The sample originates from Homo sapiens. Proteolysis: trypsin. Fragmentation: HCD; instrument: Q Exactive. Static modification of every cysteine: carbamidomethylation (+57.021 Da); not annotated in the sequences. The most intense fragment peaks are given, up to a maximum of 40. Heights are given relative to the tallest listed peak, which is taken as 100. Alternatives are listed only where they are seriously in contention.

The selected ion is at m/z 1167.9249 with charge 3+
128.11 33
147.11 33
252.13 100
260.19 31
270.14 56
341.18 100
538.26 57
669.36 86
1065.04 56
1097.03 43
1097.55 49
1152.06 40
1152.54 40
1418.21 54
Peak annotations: y1 +K = 147.11; y2 +I = 260.19; b2 +(ac)-LN = 270.14; b3 +A = 341.18; b6 +TNI = 669.36; y19-17(2+) = 1152.06; b2-18 = 252.13; b5-18 = 538.26; a1 = 128.11
Possible identities:
1) (ac)-LNATNIELATVQPGQNFHM(ox)FTKEELEEVIK	0.30
2) (ac)-LNATNIELATVQP(ox)GQNFHMFTKEELEEVIK	0.10